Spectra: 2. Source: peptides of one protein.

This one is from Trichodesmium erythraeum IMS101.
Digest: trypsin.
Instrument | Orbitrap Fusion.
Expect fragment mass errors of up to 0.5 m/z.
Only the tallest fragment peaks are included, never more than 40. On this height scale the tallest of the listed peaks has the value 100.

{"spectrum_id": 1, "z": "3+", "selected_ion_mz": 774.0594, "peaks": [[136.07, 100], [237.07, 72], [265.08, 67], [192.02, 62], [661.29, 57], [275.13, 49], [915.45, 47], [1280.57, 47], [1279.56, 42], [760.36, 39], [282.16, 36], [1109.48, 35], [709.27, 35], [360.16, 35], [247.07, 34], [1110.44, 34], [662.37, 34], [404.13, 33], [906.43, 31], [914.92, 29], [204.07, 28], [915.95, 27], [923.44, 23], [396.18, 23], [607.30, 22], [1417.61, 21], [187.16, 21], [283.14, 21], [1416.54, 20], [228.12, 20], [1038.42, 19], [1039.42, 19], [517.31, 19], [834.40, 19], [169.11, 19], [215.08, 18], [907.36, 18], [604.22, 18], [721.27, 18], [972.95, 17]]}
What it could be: {"YTINPAIMHGIADYVGSIEAGK": "secure"}
Ions assigned:
Y immonium	136.07
y2	204.07
a2	237.07
b2-H2O	247.07
b2	265.08
y3	275.13
b3-H2O	360.16
y4	404.13
y5	517.31
y6	604.22
y7	661.29
y14 2+	709.27
y8	760.36
y18 2+	915.45
y9	923.44
y10	1038.42
y11	1109.48
y13	1279.56
y14	1416.54
y14 isotope	1417.61

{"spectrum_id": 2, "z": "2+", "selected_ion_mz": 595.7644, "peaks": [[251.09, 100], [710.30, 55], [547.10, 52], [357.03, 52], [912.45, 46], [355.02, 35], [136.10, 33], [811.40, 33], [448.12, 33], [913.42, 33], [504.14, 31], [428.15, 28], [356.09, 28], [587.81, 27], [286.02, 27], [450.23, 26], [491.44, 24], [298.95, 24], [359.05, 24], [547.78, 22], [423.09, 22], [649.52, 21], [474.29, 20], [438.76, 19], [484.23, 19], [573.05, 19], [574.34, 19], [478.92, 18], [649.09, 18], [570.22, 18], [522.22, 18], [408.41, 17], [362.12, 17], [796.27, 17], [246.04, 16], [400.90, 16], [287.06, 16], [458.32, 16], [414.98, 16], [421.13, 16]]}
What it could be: {"DYTTYGDEVK": "secure"}
Ions assigned:
Y immonium	136.10
y2	246.04
a2	251.09
b3-H2O	362.12
y5	547.10
y6	710.30
y7	811.40
y8	912.45
y8 isotope	913.42

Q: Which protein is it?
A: Urease subunit alpha (ureC, Q117Z3).

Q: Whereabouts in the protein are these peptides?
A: DYTTYGDEVK (36-45), YTINPAIMHGIADYVGSIEAGK (410-431).

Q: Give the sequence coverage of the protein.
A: Residue count: 32 covered of 570 total (6%).